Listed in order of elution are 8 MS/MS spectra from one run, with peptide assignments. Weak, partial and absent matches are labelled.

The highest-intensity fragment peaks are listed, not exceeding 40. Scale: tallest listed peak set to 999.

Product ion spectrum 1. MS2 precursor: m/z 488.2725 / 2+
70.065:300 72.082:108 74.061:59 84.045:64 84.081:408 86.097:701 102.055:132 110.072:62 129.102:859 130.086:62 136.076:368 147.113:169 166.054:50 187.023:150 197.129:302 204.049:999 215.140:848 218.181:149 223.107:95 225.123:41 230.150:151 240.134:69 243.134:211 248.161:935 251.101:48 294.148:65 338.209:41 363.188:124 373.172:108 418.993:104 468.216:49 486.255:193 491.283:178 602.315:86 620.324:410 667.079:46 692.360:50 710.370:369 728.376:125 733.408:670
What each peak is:
147.113 → y1 +K
248.161 → y2 +T
363.188 → y3 +D
491.283 → y4 +K
620.324 → y5 +E
733.408 → y6 +I
243.134 → b2 +EI
129.102 → y1-H2O
130.086 → y1-NH3
230.150 → y2-H2O
602.315 → y5-H2O
225.123 → b2-H2O
338.209 → b3-H2O
710.370 → b6-H2O
102.055 → a1
215.140 → a2
373.172 → EKD internal
486.255 → IEKD internal
74.061 → immonium T
84.045 → immonium E-H2O
84.081 → immonium K-NH3
86.097 → immonium L/I
Potential peptides:
  EIIEKDTK - very strong, 99%
Elemental formula: C42H74N10O16

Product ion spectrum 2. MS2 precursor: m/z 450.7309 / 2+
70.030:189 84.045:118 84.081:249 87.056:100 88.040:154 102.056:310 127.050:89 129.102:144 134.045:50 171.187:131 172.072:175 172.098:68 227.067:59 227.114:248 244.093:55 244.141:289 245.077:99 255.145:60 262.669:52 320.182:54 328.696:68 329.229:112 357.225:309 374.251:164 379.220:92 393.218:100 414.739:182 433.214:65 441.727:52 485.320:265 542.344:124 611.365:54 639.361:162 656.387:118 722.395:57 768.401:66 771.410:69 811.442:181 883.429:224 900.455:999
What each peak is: none made
Potential peptides: no confident match

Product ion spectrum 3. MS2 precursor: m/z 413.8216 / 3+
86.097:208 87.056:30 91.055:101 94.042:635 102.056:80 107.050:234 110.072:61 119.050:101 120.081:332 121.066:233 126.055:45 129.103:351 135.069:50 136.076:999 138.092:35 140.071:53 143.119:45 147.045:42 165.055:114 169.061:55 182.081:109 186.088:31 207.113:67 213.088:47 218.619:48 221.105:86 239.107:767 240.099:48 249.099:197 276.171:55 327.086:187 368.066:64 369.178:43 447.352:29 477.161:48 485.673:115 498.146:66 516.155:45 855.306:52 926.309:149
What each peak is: none made
Potential peptides: no peptide assigned

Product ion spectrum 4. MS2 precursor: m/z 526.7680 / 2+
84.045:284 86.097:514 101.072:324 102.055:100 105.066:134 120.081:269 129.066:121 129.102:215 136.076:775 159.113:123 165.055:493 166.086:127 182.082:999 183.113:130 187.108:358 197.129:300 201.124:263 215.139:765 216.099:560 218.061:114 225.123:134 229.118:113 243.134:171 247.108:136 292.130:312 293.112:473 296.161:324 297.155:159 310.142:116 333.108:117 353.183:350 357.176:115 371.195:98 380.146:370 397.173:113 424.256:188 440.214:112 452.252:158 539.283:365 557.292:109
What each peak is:
182.082 → y1 +Y
310.142 → y2 +Q
397.173 → y3 +S
243.134 → b2 +EI
371.195 → b4 +AG
557.292 → b6 +VS
292.130 → y2-H2O
293.112 → y2-NH3
380.146 → y3-NH3
225.123 → b2-H2O
296.161 → b3-H2O
353.183 → b4-H2O
452.252 → b5-H2O
539.283 → b6-H2O
102.055 → a1
215.139 → a2
129.066 → AG internal
159.113 → VS-CO internal
187.108 → VS internal
216.099 → SQ internal
84.045 → immonium E-H2O
86.097 → immonium L/I
101.072 → immonium Q
136.076 → immonium Y
Potential peptides:
  EIAGVSVSQY - very strong, 99%
Elemental formula: C46H73N11O17

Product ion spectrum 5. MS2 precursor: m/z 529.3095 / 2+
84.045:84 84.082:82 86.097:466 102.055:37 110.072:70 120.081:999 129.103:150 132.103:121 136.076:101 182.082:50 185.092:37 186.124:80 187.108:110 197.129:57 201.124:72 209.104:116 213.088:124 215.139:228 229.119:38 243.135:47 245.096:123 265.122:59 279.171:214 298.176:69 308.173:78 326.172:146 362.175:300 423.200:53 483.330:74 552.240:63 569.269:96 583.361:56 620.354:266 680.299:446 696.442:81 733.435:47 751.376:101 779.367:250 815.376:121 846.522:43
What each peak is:
265.122 → y2 +M[Oxidation]V
362.175 → y3 +P
583.361 → b5
696.442 → b6 +I
201.124 → y2-CH4SO
298.176 → y3-CH4SO
186.124 → a2
84.045 → immonium Q-NH3
84.082 → immonium K-NH3
86.097 → immonium L/I
Potential peptides:
  NVKQIIPM[Oxidation]V - weak, 40%

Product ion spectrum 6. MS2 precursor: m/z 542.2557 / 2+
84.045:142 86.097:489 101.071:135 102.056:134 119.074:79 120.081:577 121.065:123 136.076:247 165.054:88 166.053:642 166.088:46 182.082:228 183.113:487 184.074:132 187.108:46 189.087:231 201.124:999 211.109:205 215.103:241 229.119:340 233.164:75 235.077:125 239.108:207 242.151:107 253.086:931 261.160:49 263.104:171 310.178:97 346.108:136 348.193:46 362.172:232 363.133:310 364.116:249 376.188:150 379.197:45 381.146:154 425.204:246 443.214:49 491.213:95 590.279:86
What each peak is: none made
Potential peptides: none found

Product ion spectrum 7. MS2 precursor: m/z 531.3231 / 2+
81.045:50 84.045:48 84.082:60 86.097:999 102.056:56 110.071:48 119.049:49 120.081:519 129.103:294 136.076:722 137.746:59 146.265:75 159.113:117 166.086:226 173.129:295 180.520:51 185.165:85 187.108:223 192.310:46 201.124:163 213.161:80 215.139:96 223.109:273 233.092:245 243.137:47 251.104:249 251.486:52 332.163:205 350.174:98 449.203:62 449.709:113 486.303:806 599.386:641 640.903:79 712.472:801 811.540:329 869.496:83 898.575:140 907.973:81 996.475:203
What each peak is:
486.303 → y4
599.386 → y5 +L
712.472 → y6 +L
811.540 → y7 +V
898.575 → y8 +S
251.104 → b2 +YS
350.174 → b3 +V
215.139 → y2-H2O
233.092 → b2-H2O
332.163 → b3-H2O
223.109 → a2
159.113 → SV-CO internal
185.165 → VL-CO internal
187.108 → SV internal
213.161 → VL internal
86.097 → immonium L/I
136.076 → immonium Y
Potential peptides:
  YSVLLPRTL - very strong, 98%
Elemental formula: C50H84N12O13

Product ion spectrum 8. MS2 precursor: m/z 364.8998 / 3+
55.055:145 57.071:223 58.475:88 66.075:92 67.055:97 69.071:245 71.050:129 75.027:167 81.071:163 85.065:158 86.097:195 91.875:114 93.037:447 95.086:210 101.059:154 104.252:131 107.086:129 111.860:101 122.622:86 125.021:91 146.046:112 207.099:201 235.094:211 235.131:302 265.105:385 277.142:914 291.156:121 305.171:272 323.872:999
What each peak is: none made
Potential peptides: no confident match

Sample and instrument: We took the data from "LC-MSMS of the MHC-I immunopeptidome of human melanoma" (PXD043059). Organism of origin: Homo sapiens. Experimental condition: extract: MHC class I immunoprecipitated peptides. Peptides analyzed as is, no protease digest. Mass spectrometer used: orbitrap.